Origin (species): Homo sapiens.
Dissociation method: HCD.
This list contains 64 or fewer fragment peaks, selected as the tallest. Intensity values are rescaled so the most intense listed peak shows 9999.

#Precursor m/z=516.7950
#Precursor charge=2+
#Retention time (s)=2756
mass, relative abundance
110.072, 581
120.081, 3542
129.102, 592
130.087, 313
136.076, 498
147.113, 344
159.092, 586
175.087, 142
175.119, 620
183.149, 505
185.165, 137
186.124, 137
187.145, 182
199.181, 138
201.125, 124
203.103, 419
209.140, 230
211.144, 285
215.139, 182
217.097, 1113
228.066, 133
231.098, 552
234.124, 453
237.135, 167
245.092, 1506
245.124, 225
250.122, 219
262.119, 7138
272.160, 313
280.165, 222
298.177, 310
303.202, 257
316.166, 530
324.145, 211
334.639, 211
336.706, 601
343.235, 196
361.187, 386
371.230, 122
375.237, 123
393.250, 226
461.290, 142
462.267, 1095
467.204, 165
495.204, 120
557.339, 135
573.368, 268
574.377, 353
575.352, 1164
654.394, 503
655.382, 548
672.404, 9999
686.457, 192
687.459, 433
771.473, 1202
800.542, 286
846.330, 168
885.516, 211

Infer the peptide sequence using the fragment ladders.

From precursor m/z 516.7950 and charge 2+, the neutral mass comes to 1031.575 Da.

Take water plus a proton (19.018) as the start and read the y series from the C-terminus:
y1 175.119: +156.101 = R
y3 375.237: +200.118 = perhaps L/I + S, or T + V (order unknown)
y4 462.267: +87.030 = S
y5 575.352: +113.085 = L/I
y6 672.404: +97.052 = P
y7 771.473: +99.069 = V
y8 885.516: +114.043 = N
From the last y ion to the whole peptide (MH+): 147.07 = F

b series, read from the N-terminus, beginning at a proton (1.007):
b2 262.119: +261.112 = perhaps F + N (order unknown)
b3 361.187: +99.068 = V

That gives FNVPLS[gap 200.118]R; these steps do not settle the rest. Leu and Ile weigh the same, so both are written L.

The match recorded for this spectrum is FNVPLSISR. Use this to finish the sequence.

- IS: calculated 200.116, observed 200.118
Calculated mass 1031.576 Da; observed 1031.575 Da.

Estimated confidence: 99%
Fragment annotation:
175.119,y1
375.237,y3
462.267,y4
575.352,y5
672.404,y6
336.706,y6 2+
771.473,y7
885.516,y8
262.119,b2
361.187,b3
245.124,y2-NH3
557.339,y5-H2O
654.394,y6-H2O
655.382,y6-NH3
245.092,b2-NH3
234.124,a2
183.149,int. PL-CO
201.125,int. LS
211.144,int. PL
280.165,int. PLS-H2O
298.177,int. PLS
120.081,F immonium